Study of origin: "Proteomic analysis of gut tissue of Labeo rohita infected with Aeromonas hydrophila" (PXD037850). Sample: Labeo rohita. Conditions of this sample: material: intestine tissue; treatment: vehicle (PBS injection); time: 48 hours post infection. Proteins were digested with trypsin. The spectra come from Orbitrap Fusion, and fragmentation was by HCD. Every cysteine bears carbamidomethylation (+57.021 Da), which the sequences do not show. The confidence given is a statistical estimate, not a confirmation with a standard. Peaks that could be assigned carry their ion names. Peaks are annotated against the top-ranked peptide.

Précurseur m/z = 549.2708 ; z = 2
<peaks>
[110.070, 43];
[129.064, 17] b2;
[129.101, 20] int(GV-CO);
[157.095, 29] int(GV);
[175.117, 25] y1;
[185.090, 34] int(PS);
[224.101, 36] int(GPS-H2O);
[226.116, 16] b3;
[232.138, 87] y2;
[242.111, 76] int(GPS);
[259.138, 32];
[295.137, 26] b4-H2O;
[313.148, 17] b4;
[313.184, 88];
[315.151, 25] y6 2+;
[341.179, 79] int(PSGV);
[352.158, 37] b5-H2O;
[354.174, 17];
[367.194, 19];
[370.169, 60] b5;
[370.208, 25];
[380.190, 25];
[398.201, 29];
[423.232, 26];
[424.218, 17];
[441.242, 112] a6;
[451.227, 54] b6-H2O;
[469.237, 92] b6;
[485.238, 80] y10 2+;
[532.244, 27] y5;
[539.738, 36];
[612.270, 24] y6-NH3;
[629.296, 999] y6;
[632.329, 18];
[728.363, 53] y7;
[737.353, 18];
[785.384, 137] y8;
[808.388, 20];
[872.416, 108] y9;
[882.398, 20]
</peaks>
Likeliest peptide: AGPSGVPGQDGR, very strong, 99%
Modified residues: none | Chemical formula: C44H72N16O17 | Theoretical neutral mass: 1096.5261 Da | Precursor mass error: +0.8 ppm | Share of listed intensity explained: 84% | Backbone bonds with an ion: 8 of 11 | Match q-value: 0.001 | Order not fixed by the main ion series: A1-G2, G8-D10